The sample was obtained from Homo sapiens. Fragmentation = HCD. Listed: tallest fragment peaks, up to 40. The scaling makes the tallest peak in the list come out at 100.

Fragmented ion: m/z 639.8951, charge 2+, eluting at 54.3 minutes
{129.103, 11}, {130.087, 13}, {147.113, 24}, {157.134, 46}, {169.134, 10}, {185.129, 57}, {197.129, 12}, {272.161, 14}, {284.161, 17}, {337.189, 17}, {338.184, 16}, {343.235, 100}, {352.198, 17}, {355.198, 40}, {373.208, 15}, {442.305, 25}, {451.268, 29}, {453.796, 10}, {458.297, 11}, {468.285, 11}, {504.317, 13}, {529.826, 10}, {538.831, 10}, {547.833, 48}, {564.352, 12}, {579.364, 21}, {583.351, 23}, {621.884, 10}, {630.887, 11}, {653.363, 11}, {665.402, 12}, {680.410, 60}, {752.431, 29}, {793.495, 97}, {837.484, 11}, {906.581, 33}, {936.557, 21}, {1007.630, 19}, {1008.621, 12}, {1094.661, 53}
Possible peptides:
1. LASTILTHVPVK 0.99
Mods: none
Elemental formula: C59H103N15O16
Precursor mass error: +3.8 ppm
Observed mass: 1277.776 Da
Residues whose order the peaks leave open: P10-V11
Labelled peaks:
| m/z | ion |
|---|---|
| 343.235 | y3 |
| 793.495 | y7 |
| 680.410 | y6 |
| 185.129 | b2 |
| 1094.661 | y10 |
| 547.833 | y10 2+ |
| 157.134 | a2 |
| 355.198 | b4-H2O |
| 906.581 | y8 |
| 451.268 | internal LTHV |
| 442.305 | y4 |
| 147.113 | y1 |
| 583.351 | y11 2+ |
| 579.364 | y5 |
| 936.557 | b9 |
| 1007.630 | y9 |
| 352.198 | internal LTH |
| 338.184 | internal THV |
| 373.208 | b4 |
| 272.161 | b3 |
| 130.087 | y1-NH3 |
| 504.317 | y9 2+ |
| 197.129 | internal VP |
| 468.285 | b5-H2O |
| 129.103 | y1-H2O |
| 837.484 | b8 |
| 630.887 | parent-H2O 2+ |
| 538.831 | y10-H2O 2+ |
| 453.796 | y8 2+ |
| 169.134 | internal VP-CO |